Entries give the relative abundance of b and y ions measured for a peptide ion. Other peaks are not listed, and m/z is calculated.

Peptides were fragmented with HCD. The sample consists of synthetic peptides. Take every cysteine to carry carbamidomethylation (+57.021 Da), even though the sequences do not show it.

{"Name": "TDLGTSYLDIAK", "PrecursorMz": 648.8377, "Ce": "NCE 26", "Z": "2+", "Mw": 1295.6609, "peak_list": {"147.113": [5.1, "y1+"],"217.082": [63.3, "b2+"],"218.150": [10.4, "y2+"],"330.166": [20.5, "b3+"],"331.234": [7.2, "y3+"],"387.187": [9.1, "b4+"],"405.224": [0.5, "y7++"],"446.261": [10.1, "y4+"],"455.748": [2.8, "y8++"],"488.235": [7.5, "b5+"],"540.800": [15.7, "y10++"],"559.345": [10.8, "y5+"],"575.267": [1.4, "b6+"],"598.314": [1.2, "y11++"],"722.408": [19.1, "y6+"],"738.330": [1.2, "b7+"],"809.440": [47.8, "y7+"],"851.415": [1.5, "b8+"],"910.488": [32.3, "y8+"],"966.441": [2.0, "b9+"],"967.509": [100.0, "y9+"],"1079.526": [1.3, "b10+"],"1080.594": [40.5, "y10+"],"1150.563": [0.9, "b11+"],"1195.620": [3.6, "y11+"]}}

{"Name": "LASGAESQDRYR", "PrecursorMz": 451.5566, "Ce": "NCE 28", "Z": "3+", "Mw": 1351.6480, "peak_list": {"175.119": [1.3, "y1+"],"185.128": [9.1, "b2+"],"247.645": [0.8, "y3++"],"272.160": [0.9, "b3+"],"338.182": [0.7, "y2+"],"369.188": [0.2, "y5++"],"412.704": [3.5, "y6++"],"477.225": [3.1, "y7++"],"494.283": [3.1, "y3+"],"512.744": [3.6, "y8++"],"541.255": [12.3, "y9++"],"584.771": [100.0, "y10++"],"609.310": [0.2, "y4+"],"620.289": [42.8, "y11++"],"824.401": [0.2, "y6+"]}}

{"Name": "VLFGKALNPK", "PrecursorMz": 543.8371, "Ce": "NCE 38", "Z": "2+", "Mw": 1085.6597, "peak_list": {"147.113": [100.0, "y1+"],"213.160": [38.8, "b2+"],"244.166": [34.1, "y2+"],"358.208": [15.4, "y3+"],"542.330": [13.4, "y5+"],"545.345": [24.9, "b5+"],"727.446": [15.6, "y7+"],"874.515": [10.6, "y8+"]}}

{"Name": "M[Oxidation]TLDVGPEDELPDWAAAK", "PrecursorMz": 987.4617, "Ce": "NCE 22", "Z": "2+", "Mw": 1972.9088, "peak_list": {"147.113": [4.4, "y1+"],"218.150": [6.9, "y2+"],"249.090": [17.1, "b2+"],"289.187": [12.8, "y3+"],"360.224": [11.3, "y4+"],"362.174": [12.9, "b3+"],"477.201": [35.3, "b4+"],"546.303": [7.3, "y5+"],"576.270": [47.0, "b5+"],"633.291": [16.9, "b6+"],"661.330": [2.1, "y6+"],"671.320": [3.5, "y12++"],"699.830": [3.0, "y13++"],"749.365": [3.0, "y14++"],"758.383": [37.7, "y7+"],"806.878": [2.1, "y15++"],"859.387": [1.9, "b8+"],"863.420": [9.4, "y16++"],"871.467": [8.9, "y8+"],"974.414": [2.4, "b9+"],"1000.510": [6.9, "y9+"],"1103.456": [3.3, "b10+"],"1115.537": [6.5, "y10+"],"1216.540": [14.0, "b11+"],"1341.632": [42.1, "y12+"],"1398.654": [100.0, "y13+"],"1428.620": [2.5, "b13+"],"1497.722": [16.2, "y14+"],"1612.749": [14.6, "y15+"],"1614.699": [2.7, "b14+"],"1685.736": [4.3, "b15+"],"1725.833": [1.4, "y16+"],"1827.811": [2.1, "b17+"]}}

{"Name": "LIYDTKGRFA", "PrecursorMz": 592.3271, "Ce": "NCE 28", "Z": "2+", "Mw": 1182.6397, "peak_list": {"227.175": [32.0, "b2+"],"237.123": [1.6, "y2+"],"340.198": [10.6, "y6++"],"390.239": [2.9, "b3+"],"393.224": [0.8, "y3+"],"397.711": [5.6, "y7++"],"450.246": [15.1, "y4+"],"474.269": [6.4, "b8++"],"479.243": [100.0, "y8++"],"505.266": [4.2, "b4+"],"535.785": [25.0, "y9++"],"547.803": [5.2, "b9++"],"578.341": [9.7, "y5+"],"606.313": [2.2, "b5+"],"679.389": [17.9, "y6+"],"734.408": [1.0, "b6+"],"794.416": [21.3, "y7+"],"947.531": [0.8, "b8+"],"957.479": [61.1, "y8+"],"1070.563": [2.1, "y9+"]}}

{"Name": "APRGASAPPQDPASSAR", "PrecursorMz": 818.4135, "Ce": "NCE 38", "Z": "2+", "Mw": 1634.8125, "peak_list": {"175.119": [25.0, "y1+"],"325.198": [3.0, "b3+"],"354.693": [1.6, "b8++"],"513.254": [3.2, "y10++"],"573.289": [3.4, "b12++"],"588.310": [100.0, "y6+"],"611.326": [8.5, "b7+"],"928.448": [2.2, "y9+"],"933.490": [1.9, "b10+"],"1025.501": [13.6, "y10+"],"1048.517": [66.3, "b11+"],"1183.570": [1.8, "y12+"],"1311.629": [6.3, "y14+"]}}

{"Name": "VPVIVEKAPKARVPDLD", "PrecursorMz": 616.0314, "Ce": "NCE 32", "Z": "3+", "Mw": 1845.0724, "peak_list": {"134.045": [12.7, "y1+"],"197.128": [56.1, "b2+"],"247.129": [4.2, "y2+"],"296.197": [8.5, "b3+"],"409.281": [7.3, "b4+"],"459.209": [5.4, "y4+"],"505.785": [17.4, "y9++"],"605.351": [9.8, "y11++"],"644.909": [1.7, "b12++"],"669.872": [13.4, "y12++"],"714.378": [2.3, "y6+"],"719.407": [47.9, "y13++"],"775.949": [100.0, "y14++"],"785.415": [9.3, "y7+"],"800.483": [2.4, "b15++"],"825.483": [59.7, "y15++"],"836.524": [1.7, "b8+"],"857.025": [2.0, "b16++"],"874.009": [32.5, "y16++"],"913.510": [2.6, "y8+"],"1010.563": [32.0, "y9+"],"1081.600": [12.6, "y10+"],"1209.695": [4.2, "y11+"],"1338.738": [3.4, "y12+"]}}

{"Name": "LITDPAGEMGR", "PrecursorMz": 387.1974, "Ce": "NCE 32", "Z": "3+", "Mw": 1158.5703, "peak_list": {"175.119": [100.0, "y1+"],"227.175": [17.0, "b2+"],"232.140": [34.7, "y2+"],"359.171": [23.1, "y7++"],"363.181": [63.9, "y3+"],"467.208": [9.4, "y9++"],"523.750": [11.9, "y10++"],"549.245": [57.9, "y5+"],"620.282": [78.9, "y6+"],"717.335": [62.6, "y7+"],"933.409": [18.8, "y9+"]}}